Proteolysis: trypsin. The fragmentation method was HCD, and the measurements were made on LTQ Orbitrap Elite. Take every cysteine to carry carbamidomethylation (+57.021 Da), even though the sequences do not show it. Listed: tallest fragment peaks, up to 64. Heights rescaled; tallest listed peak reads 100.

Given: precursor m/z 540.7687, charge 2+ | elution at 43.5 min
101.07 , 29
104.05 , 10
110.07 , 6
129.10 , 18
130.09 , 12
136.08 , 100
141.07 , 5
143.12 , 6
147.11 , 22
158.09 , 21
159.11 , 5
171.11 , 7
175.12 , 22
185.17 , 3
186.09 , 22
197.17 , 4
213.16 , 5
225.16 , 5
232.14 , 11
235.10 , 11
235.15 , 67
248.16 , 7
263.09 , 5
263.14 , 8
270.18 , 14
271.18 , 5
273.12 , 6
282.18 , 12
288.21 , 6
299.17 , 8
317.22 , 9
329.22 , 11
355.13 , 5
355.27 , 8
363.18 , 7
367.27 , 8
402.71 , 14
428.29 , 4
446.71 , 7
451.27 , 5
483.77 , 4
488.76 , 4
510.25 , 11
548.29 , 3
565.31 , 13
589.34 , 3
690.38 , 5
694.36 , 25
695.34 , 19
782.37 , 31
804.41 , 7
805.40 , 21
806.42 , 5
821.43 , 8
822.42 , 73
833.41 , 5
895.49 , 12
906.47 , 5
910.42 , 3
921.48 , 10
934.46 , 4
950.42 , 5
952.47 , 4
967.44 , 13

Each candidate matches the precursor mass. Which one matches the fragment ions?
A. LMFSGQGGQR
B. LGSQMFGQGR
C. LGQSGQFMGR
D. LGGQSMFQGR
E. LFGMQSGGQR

Answer: C
The b and y ion matches total 2 for A, 6 for B, 10 for C, 5 for D and 2 for E.

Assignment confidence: very high, 99%
Assigned peaks: 101.07 Q immonium, 104.05 M immonium, 143.12 a2, 158.09 y1-NH3, 171.11 b2, 175.12 y1, 232.14 y2, 271.18 a3, 273.12 internal-GQS, 299.17 b3, 363.18 y3, 446.71 y8-H2O++, 510.25 y4, 695.34 y6, 782.37 y7, 910.42 y8, 950.42 y9-NH3, 967.44 y9